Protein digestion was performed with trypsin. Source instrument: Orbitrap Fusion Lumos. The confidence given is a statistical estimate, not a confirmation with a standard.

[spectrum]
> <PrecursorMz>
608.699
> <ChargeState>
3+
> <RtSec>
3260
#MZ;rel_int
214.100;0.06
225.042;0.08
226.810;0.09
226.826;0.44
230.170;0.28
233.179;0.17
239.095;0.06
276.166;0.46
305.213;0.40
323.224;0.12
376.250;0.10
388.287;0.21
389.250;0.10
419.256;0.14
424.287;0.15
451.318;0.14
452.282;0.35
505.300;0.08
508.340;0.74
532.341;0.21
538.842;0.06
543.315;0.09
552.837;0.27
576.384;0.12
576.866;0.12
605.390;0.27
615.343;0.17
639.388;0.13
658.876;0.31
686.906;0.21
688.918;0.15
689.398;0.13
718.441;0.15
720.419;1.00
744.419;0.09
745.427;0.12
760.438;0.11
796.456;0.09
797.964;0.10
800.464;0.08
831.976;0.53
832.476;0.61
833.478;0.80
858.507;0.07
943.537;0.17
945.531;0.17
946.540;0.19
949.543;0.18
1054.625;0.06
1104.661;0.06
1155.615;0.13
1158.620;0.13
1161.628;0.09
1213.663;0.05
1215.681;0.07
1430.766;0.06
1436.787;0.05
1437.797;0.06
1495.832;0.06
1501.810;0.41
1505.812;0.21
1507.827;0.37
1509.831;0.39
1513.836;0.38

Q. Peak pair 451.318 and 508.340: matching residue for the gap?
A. Observed 57.022, residue mass 57.021, matched to glycine (G).

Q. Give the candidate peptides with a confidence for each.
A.
1. [TMTpro]-FYGK[TMTpro]PDGK[TMTpro] (98%)

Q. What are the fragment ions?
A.
- intact tag, 305.213
- a1, 424.287
- y1, 451.318
- b1, 452.282
- y2, 508.340
- b4^2+, 552.837
- y5^2+, 576.866
- b2, 615.343
- b6^2+, 658.876
- y7^2+, 686.906
- y4, 720.419
- b4, 1104.661

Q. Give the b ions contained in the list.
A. b1, b2, b4 and b6.

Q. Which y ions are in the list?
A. y1, y2, y4, y5 and y7.

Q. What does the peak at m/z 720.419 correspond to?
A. m/z 720.419 is identified as y4, representing the last 4 residues (PDGK), charge 1+.

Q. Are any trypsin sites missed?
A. Missed sites: 0.